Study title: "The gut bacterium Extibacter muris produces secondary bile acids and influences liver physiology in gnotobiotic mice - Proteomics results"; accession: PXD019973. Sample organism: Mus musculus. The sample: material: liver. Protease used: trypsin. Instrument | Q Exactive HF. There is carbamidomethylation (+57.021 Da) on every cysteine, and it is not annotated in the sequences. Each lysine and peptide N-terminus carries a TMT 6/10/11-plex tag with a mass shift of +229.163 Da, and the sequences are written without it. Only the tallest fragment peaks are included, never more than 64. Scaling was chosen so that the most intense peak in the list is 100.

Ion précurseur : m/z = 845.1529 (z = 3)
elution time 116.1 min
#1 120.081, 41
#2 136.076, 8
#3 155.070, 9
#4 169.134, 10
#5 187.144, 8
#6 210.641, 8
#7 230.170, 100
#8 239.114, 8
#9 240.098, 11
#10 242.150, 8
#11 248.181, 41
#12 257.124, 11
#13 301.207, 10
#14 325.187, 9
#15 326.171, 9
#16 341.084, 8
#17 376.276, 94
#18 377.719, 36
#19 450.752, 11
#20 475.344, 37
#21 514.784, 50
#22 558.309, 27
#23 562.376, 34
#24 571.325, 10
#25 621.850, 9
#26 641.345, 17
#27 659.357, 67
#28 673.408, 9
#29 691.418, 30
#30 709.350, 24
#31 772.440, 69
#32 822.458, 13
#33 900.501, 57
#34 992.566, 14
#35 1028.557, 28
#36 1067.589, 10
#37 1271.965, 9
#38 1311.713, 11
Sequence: AQETLQQLTSVLGLMESVK 99%
Backbone bonds with an ion: 12 of 18; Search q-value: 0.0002; Order taken from the database: Q2-E3, L8-L12, G13-L14
Peaks accounted for: 230.170 = cleaved tag | 376.276 = y1 | 772.440 = b5 | 659.357 = b4 | 900.501 = b6 | 475.344 = y2 | 562.376 = y3 | 691.418 = y4 | 1028.557 = b7 | 558.309 = b3 | 641.345 = b4-H2O | 992.566 = y7 | 822.458 = y5 | 257.124 = int QQ | 1311.713 = b10-H2O | 301.207 = b1 | 673.408 = y4-H2O | 242.150 = int LQ